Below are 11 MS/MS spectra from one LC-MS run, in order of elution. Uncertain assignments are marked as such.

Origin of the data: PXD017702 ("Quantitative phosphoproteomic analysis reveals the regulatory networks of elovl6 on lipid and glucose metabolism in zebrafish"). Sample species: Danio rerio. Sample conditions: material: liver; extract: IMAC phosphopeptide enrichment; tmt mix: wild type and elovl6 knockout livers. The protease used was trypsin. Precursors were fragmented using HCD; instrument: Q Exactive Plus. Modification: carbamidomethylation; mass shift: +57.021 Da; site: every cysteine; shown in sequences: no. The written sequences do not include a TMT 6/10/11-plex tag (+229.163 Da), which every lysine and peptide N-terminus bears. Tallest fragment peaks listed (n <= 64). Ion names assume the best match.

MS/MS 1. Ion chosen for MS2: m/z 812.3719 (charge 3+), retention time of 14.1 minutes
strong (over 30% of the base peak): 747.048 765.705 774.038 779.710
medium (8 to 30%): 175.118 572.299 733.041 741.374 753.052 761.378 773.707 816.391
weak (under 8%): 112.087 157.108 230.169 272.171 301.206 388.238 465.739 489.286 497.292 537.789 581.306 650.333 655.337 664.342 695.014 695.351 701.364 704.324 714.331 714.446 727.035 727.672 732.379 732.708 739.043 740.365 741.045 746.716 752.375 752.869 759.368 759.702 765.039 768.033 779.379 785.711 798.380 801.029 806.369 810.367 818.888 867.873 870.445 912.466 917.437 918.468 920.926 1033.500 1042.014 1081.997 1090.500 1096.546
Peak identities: 112.087 immonium R-NH3, 157.108 y1-H2O, 175.118 y1, 230.169 whole tag, 301.206 b1, 465.739 y8^2, 489.286 b3, 537.789 b9^2, 572.299 b10-H3PO4^2, 704.324 b12-H3PO4^2, 779.710 parent-H3PO4^3, 806.369 parent-H2O^3, 810.367 y14-H3PO4^2, 816.391 y7-NH3, 912.466 y8-H2O, 918.468 b8, 1081.997 b19-H3PO4^2, 1096.546 y10-H3PO4
Putative peptide: ATSSAAAERS[Phospho]PS[Phospho]PESTANRR [70%]; else ATSSAAAERS[Phospho]PSPES[Phospho]TANRR [10%]; else ATSSAAAERS[Phospho]PSPEST[Phospho]ANRR [5%]
The doubt is over which residue is modified.
Protein's organism: Danio rerio

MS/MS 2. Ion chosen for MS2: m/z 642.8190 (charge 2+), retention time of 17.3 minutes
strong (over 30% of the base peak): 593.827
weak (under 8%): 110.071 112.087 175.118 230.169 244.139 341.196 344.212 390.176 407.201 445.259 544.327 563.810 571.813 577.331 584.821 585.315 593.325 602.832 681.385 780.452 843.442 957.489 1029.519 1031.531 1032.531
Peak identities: 110.071 immonium H, 112.087 immonium R-NH3, 175.118 y1, 230.169 whole tag, 244.139 y2-H3PO4, 341.196 b4^2, 344.212 b1, 407.201 y3-H3PO4, 445.259 b2, 544.327 b3, 593.827 parent-H3PO4^2, 681.385 b4, 780.452 b5, 843.442 y7-H3PO4
Putative peptide: NTVHVYS[Phospho]R [99%]
Modified residues: phosphorylation on S7
Formula: C50[13C]4H87N15[15N]O18P
Protein's organism: Danio rerio

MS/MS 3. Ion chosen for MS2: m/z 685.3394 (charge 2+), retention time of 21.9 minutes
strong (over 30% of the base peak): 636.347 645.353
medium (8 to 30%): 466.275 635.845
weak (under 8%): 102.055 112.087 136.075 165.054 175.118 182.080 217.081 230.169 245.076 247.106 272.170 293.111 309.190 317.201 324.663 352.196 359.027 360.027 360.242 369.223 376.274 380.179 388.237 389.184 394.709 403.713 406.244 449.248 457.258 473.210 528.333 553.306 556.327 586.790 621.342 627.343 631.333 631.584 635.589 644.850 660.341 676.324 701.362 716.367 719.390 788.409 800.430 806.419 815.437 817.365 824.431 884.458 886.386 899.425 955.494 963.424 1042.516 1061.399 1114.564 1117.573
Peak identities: 112.087 immonium R-NH3, 136.075 immonium Y, 175.118 y1, 230.169 whole tag, 272.170 y2, 317.201 b1, 352.196 y3-NH3, 360.242 a2, 369.223 y3, 388.237 b2, 449.248 y4-NH3, 457.258 b3-H3PO4, 466.275 y4, 553.306 y5, 556.327 b4-H3PO4, 636.347 parent-H3PO4^2, 676.324 parent-H2O^2, 716.367 y6, 719.390 b5-H3PO4, 806.419 b6-H3PO4, 815.437 y7, 817.365 b5, 884.458 y8-H3PO4, 886.386 b6-H2O, 955.494 y9-H3PO4
Putative peptide: SAS[Phospho]VYSPPPR [99%]
Modified residues: phosphorylation on S3
Formula: C55[13C]4H94N14[15N]O20P
Protein's organism: Danio rerio

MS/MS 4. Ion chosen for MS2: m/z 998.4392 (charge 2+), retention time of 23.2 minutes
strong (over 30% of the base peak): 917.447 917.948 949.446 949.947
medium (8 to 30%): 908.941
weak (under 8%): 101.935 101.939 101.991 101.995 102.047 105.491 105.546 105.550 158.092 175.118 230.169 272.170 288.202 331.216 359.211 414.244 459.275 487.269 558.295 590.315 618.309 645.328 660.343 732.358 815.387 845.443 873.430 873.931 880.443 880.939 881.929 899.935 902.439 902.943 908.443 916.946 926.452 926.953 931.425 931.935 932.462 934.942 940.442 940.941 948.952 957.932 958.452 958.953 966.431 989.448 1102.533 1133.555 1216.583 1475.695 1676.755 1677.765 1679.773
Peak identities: 158.092 y1-NH3, 175.118 y1, 230.169 whole tag, 288.202 y2, 331.216 a1, 359.211 b1, 414.244 y4-H3PO4, 459.275 a2, 487.269 b2, 558.295 y6-H3PO4, 590.315 a3, 618.309 b3, 645.328 y7-H3PO4, 732.358 y8-H3PO4, 815.387 b5-CH4SO, 845.443 y9-H3PO4, 949.446 parent-H3PO4^2, 949.947 parent-H3PO4^2 iso1, 966.431 parent-CH4SO^2, 989.448 b7-CH4SO, 1102.533 b8-CH4SO, 1133.555 y12-H3PO4
Putative peptide: EQMM[Oxidation]NSSISSGSGS[Phospho]LR [75%]; else EQMM[Oxidation]NSSISSGS[Phospho]GSLR [20%]
The doubt is over which residue is modified.

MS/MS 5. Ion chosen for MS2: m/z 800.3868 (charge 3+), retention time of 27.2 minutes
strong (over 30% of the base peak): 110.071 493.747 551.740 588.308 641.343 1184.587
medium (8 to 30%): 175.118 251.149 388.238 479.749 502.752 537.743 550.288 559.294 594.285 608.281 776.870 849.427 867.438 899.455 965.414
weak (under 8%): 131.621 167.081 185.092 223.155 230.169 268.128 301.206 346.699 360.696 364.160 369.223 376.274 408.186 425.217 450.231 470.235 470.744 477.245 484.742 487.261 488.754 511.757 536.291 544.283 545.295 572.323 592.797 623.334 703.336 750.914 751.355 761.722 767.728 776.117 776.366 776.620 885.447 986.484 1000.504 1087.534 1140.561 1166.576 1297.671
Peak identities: 110.071 immonium H, 167.081 SP-H2O internal, 175.118 y1, 185.092 SP internal, 223.155 HL-CO internal, 230.169 whole tag, 251.149 HL internal, 301.206 b1, 364.160 PEH internal, 388.238 b2, 450.231 y8^2, 470.235 y4-NH3, 477.245 PEHL internal, 487.261 y4, 502.752 b8-H3PO4^2, 551.740 b8^2, 559.294 b9-H3PO4^2, 572.323 b4, 588.308 y5, 592.797 y11^2, 608.281 b9^2, 641.343 b5-H3PO4, 703.336 y6, 767.728 parent-H3PO4^3, 867.438 b7-H3PO4, 899.455 y8, 965.414 b7, 1000.504 y9, 1087.534 y10, 1166.576 y11-H2O, 1184.587 y11, 1297.671 y12
Putative peptide: ASPSS[Phospho]PEHLPSTPVDTPSQR [98%]
Modified residues: phosphorylation on S5
Formula: C96[13C]4H161N27[15N]O38P
Protein's organism: Danio rerio

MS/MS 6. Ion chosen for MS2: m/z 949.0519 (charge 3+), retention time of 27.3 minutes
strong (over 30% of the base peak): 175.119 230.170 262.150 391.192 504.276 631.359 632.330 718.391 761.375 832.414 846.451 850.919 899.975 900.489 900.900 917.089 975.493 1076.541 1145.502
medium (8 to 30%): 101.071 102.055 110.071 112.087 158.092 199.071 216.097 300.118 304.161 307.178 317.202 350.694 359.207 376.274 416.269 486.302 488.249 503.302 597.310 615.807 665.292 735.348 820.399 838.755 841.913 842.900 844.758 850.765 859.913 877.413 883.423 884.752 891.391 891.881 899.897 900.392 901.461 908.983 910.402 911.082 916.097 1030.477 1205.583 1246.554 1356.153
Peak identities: 101.071 immonium Q, 102.055 immonium E, 112.087 immonium R-NH3, 158.092 y1-NH3, 175.119 y1, 216.097 SQ internal, 230.170 whole tag, 262.150 y2, 317.202 b1, 391.192 y3, 416.269 b2, 503.302 b3, 504.276 y4, 631.359 b4, 632.330 y5, 718.391 b5, 761.375 y6, 832.414 y7, 846.451 b6, 975.493 b7, 1030.477 y9-H3PO4, 1076.541 b8, 1145.502 y10-H3PO4, 1205.583 b9, 1246.554 y11-H3PO4
Putative peptide: SVSQSQETES[Phospho]ETDS[Phospho]EAEQIESR [95%]
Modified residues: phosphorylation on S10 and phosphorylation on S14
Formula: C103[13C]4H176N29[15N]O56P2
Protein's organism: Danio rerio

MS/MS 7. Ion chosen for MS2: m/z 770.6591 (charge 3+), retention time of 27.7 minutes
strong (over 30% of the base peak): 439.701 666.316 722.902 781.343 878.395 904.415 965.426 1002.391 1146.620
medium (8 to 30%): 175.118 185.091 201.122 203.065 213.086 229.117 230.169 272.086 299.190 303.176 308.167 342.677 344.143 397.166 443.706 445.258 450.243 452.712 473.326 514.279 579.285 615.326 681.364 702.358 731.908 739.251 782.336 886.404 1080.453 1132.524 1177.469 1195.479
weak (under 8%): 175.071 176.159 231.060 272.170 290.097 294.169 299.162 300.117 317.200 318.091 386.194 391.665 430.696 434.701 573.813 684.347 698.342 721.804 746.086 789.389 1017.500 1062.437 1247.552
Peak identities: 175.071 SS internal, 175.118 y1, 185.091 SP internal, 201.122 DL-CO internal, 203.065 SD internal, 213.086 PD internal, 229.117 DL internal, 230.169 whole tag, 231.060 DD internal, 272.086 SSD-H2O internal, 290.097 SSD internal, 300.117 DSP internal, 303.176 y2, 317.200 b1, 318.091 DDS internal, 344.143 DLD internal, 430.696 y7-H2O^2, 439.701 y7^2, 445.258 b2, 450.243 y3, 514.279 b3-H3PO4, 579.285 y4, 615.326 b4-H3PO4, 666.316 y5, 702.358 b5-H3PO4, 781.343 y6, 789.389 b6-H3PO4, 878.395 y7, 904.415 b7-H3PO4, 965.426 y8, 1002.391 b7, 1017.500 b8-H3PO4, 1062.437 y9-H2O, 1080.453 y9, 1132.524 b9-H3PO4, 1177.469 y10-H2O, 1195.479 y10, 1247.552 b10-H3PO4
Putative peptide: SQS[Phospho]TSSDLDDSPDSEFQR [85%]; else S[Phospho]QSTSSDLDDSPDSEFQR [5%]
The doubt is over which residue is modified.
Modified residues: phosphorylation on S3
Formula: C87[13C]4H142N24[15N]O43P
Protein's organism: Danio rerio

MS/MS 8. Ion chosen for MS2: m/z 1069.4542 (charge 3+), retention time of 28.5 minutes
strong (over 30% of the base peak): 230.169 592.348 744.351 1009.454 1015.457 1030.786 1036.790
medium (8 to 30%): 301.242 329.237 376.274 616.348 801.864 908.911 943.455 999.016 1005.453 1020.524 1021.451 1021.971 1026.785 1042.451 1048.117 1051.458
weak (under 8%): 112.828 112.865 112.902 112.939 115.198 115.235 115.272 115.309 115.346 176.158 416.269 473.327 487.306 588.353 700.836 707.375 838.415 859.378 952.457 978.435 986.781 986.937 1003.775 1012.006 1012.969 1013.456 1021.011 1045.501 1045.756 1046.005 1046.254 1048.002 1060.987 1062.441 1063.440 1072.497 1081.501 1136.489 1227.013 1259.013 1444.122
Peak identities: 230.169 whole tag, 301.242 a1, 329.237 b1, 376.274 y1, 416.269 b2, 487.306 b3, 588.353 a4, 592.348 y3, 616.348 b4, 700.836 y9^2, 707.375 y4, 744.351 y10^2, 801.864 y11^2, 838.415 y5, 859.378 y12^2, 908.911 y13^2, 943.455 b7-CH4SO, 952.457 y6, 986.937 y15-H3PO4^2, 1036.790 parent-H3PO4^3, 1048.117 parent-CH4SO^3, 1051.458 y16-H3PO4^2, 1072.497 b8-CH4SO, 1081.501 y7, 1136.489 b8, 1259.013 b20-H3PO4^2
Putative peptide: VSAEM[Oxidation]EDESS[Phospho]VDDSYRENMDSEK [60%]; else VSAEM[Oxidation]EDES[Phospho]SVDDSYRENMDSEK [40%]
The doubt is over which residue is modified.
Protein's organism: Danio rerio

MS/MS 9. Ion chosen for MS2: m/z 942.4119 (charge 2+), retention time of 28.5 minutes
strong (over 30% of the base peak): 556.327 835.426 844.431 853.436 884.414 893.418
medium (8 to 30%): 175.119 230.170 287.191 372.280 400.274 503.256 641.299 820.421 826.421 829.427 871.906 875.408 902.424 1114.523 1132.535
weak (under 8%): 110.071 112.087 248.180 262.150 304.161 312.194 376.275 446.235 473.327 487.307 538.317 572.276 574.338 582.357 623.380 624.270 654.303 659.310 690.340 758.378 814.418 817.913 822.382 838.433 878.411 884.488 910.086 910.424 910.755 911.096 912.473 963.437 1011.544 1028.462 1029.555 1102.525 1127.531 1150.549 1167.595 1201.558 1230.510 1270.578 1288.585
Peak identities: 112.087 immonium R-NH3, 175.119 y1, 230.170 whole tag, 262.150 y2, 287.191 b1, 372.280 a2, 400.274 b2, 446.235 y4, 487.307 b3, 503.256 y5, 556.327 b4-H3PO4, 572.276 y6-H3PO4, 654.303 b4, 659.310 y7-H3PO4, 758.378 y8-H3PO4, 893.418 parent-H3PO4^2, 1028.462 b7, 1029.555 b8-H3PO4, 1127.531 b8, 1132.535 y11-H3PO4, 1230.510 y11
Putative peptide: GISS[Phospho]PYNVSS[Phospho]GPSSR [90%]; else GISS[Phospho]PYNVS[Phospho]SGPSSR [10%]
The doubt is over which residue is modified.
Modified residues: phosphorylation on S4 and phosphorylation on S10
Formula: C70[13C]4H121N20[15N]O32P2
Protein's organism: Danio rerio

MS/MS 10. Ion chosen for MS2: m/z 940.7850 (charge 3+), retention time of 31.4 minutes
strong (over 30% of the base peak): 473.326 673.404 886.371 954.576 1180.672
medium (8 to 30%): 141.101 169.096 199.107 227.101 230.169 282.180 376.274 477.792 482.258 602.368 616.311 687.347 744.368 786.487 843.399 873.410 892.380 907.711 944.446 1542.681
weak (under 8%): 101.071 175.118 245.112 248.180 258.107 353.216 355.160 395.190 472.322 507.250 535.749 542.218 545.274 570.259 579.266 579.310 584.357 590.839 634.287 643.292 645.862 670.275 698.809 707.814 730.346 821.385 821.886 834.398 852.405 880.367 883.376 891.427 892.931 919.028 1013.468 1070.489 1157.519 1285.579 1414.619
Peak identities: 101.071 immonium Q, 141.101 PA-CO internal, 169.096 PA internal, 199.107 PE-CO internal, 227.101 PE internal, 230.169 whole tag, 258.107 QE internal, 282.180 PAL internal, 353.216 PALA internal, 355.160 EQP internal, 376.274 y1, 395.190 PEPA internal, 473.326 y2, 477.792 y7^2, 482.258 PALAE internal, 545.274 b3, 579.310 PEPALA internal, 584.357 y3-H2O, 590.839 y9^2, 602.368 y3, 616.311 b4, 645.862 y10-H2O^2, 673.404 y4, 687.347 b5, 744.368 b6, 786.487 y5, 873.410 b7, 944.446 b8, 954.576 y7, 1013.468 b9-H3PO4, 1070.489 b10-H3PO4, 1157.519 b11-H3PO4, 1180.672 y9, 1285.579 b12-H3PO4, 1414.619 b13-H3PO4, 1542.681 b14-H3PO4
Putative peptide: GEEAAGEAS[Phospho]GSQEQPEPALAEPK [95%]
Modified residues: phosphorylation on S9
Formula: C110[13C]8H189N28[15N]2O47P
Protein's organism: Danio rerio

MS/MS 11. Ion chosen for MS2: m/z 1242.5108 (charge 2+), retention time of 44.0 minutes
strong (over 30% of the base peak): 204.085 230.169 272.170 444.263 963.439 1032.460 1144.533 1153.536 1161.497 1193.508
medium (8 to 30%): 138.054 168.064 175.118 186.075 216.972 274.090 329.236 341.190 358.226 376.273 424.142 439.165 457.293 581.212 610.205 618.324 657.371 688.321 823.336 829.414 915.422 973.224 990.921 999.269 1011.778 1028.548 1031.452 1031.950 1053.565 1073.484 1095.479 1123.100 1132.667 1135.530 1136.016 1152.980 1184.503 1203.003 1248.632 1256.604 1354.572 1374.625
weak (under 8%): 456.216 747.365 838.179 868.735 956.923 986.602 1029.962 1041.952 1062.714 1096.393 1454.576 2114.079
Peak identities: 175.118 y1, 230.169 whole tag, 272.170 y2, 329.236 b1, 341.190 y3-H3PO4, 439.165 y3, 444.263 b2, 456.216 y4-H3PO4, 618.324 b4, 747.365 b5, 915.422 y8-H3PO4, 963.439 b7, 1032.460 b8-H3PO4, 1193.508 parent-H3PO4^2, 1256.604 y11-H3PO4, 1354.572 y11
Putative peptide: VDSSETDS[Phospho]PMLMQISDS[Phospho]PR [90%]
Modified residues: phosphorylation on S8 and phosphorylation on S17
Formula: C92[13C]4H161N24[15N]O43P2S2
Protein's organism: Danio rerio